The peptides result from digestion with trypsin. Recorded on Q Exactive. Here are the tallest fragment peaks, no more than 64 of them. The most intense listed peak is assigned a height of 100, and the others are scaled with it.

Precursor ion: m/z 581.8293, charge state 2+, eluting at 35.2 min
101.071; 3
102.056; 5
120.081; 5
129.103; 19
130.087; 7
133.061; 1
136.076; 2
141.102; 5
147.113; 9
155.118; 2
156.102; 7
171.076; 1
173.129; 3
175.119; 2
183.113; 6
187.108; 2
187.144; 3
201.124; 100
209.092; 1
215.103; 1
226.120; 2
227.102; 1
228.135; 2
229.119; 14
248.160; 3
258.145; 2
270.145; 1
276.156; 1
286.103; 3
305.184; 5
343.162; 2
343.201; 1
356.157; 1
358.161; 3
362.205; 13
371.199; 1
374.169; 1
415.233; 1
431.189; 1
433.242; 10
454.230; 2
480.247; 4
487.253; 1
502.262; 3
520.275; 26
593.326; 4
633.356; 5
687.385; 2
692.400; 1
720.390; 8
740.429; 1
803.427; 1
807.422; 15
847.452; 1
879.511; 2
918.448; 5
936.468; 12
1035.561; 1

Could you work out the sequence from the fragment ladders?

For precursor m/z 581.8293 and charge 2+: neutral mass 1161.644 Da.

We read the y series from the C-terminus, starting from water plus a proton (19.018):
y1 147.113: +128.095 = K
y2 276.156: +129.043 = E
y4 480.247: +204.091 = possibly F + G
y5 593.326: +113.079 = L/I
y6 692.400: +99.074 = V
From: last y ion; to: whole peptide (MH+); difference: 470.25 = a gap, not read here

With a proton (1.007) as the starting point, the b ladder from the N-terminus reads:
b ion 343.201: +342.194 = possibly R + W
b ion 740.429: +397.228 = a gap, not read here
Difference between MH+ less water and the last b ion: 404.21 = a gap, not read here

b 343.201 plus y 692.400 differs from the neutral mass plus two protons by 128.06 = Q
b 740.429 plus y 480.247 differs from the neutral mass plus two protons by 57.02 = G
b 740.429 plus y 276.156 differs from the neutral mass plus two protons by 147.07 = F

That gives (342.194 Da)QVLGFEK; these steps do not settle the rest. L is written for L/I.

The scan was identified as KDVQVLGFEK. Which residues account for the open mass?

- KDV: calculated 342.190, observed 342.194
Total: 1161.639 Da calculated, 1161.644 Da from the precursor.

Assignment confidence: firm
Peaks accounted for:
101.071  immonium Q
102.056  immonium E
120.081  immonium F
129.103  y1-H2O
130.087  y1-NH3
147.113  y1
226.120  b2-H2O
227.102  b2-NH3
258.145  y2-H2O
276.156  y2
343.201  b3
362.205  b7-NH3 2+
454.230  b4-NH3
480.247  y4
593.326  y5
692.400  y6
740.429  b7
803.427  y7-NH3
Probably mixed in: DIESSISAGGTK [z=2] - b2 229.119, y2 248.160, y3 305.184, b3 358.161, y5 433.242, y6 520.275, y7 633.356, y8 720.390, y9 807.422, y10 936.468